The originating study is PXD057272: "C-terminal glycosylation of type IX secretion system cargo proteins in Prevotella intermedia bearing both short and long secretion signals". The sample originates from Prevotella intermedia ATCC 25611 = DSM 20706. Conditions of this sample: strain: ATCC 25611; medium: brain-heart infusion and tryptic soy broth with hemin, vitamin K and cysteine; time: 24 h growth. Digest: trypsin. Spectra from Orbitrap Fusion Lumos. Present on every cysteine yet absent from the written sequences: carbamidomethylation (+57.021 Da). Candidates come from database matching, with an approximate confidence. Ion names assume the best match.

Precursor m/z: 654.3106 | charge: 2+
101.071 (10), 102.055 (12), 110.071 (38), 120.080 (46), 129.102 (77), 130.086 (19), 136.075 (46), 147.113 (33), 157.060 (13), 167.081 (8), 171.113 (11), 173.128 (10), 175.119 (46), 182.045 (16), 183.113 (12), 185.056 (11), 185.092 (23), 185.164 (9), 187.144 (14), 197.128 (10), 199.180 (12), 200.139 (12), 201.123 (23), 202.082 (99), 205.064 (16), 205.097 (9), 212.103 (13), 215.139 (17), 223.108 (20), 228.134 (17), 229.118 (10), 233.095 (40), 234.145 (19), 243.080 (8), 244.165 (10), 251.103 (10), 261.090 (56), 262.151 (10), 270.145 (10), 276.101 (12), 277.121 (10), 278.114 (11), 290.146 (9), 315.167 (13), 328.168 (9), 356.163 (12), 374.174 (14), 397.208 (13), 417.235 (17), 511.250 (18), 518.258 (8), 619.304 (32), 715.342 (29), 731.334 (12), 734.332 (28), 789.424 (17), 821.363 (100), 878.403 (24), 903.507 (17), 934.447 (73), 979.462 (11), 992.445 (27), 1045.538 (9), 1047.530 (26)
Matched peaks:
175.119 → y(1) +R
290.146 → y(2) +D
518.258 → y(4) +VE
619.304 → y(5) +T
734.332 → y(6) +D
821.363 → y(7) +S
934.447 → y(8) +L
1047.530 → y(9) +I
261.090 → b(2) +EM
374.174 → b(3) +I
243.080 → b(2)-H2O
356.163 → b(3)-H2O
102.055 → a(1)
233.095 → a(2)
Possible identities: {"EMILSDTVEDR": 0.99}
Molecular formula: C53H90N14O22S | Precursor mass error: -0.6 ppm | Intensity explained: 33% | Cleavages seen: 8 of 10 | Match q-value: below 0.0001 | Stretches of unproven order: E1-M2, V8-E9